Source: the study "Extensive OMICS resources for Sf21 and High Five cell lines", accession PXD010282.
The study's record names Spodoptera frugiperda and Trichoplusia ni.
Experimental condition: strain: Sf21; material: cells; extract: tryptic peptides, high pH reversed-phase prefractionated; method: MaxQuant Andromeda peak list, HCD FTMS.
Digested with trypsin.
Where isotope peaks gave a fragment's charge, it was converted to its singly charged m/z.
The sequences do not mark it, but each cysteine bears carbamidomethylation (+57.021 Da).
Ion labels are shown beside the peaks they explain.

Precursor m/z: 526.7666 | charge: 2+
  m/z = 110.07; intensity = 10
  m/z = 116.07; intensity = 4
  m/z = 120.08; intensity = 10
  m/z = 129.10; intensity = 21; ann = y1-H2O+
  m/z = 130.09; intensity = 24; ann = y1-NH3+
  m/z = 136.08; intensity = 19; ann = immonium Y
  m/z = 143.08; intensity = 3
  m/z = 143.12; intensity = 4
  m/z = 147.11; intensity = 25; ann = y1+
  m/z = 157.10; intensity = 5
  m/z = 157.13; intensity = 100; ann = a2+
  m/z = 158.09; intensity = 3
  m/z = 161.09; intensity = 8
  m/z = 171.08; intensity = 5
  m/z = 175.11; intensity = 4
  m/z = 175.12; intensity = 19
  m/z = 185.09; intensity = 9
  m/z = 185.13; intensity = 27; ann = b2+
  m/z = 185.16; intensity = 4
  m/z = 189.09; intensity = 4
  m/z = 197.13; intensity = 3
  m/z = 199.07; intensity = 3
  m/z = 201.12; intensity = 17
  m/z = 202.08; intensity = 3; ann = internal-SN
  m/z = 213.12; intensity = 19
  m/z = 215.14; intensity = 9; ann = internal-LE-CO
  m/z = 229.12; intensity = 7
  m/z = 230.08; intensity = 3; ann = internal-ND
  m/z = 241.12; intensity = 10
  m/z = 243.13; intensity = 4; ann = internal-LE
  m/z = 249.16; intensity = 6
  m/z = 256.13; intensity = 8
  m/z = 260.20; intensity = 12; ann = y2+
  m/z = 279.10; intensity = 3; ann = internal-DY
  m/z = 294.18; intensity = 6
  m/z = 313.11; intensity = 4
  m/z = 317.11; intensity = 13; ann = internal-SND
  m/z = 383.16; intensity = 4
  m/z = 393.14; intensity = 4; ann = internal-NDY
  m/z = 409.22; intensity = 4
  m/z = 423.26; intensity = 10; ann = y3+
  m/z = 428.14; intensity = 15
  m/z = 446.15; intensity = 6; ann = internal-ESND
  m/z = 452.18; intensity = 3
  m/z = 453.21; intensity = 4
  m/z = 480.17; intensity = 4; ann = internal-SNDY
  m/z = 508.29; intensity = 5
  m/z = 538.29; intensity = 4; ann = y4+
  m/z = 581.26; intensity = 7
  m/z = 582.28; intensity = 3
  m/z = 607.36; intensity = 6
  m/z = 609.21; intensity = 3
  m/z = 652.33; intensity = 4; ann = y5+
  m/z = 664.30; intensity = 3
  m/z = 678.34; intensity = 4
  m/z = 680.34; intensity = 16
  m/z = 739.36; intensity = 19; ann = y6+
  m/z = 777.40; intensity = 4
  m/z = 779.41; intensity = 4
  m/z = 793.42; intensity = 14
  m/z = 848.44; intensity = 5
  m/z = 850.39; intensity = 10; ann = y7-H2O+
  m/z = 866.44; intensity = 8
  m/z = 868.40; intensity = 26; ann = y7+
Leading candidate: ALESNDYLK
Conf.: confident, 99%
Alternative assignments: nothing close
Formula: C46H73N11O17; Calculated monoisotopic mass: 1051.5186 Da; Precursor mass error: +0.1 ppm; Intensity explained: 55%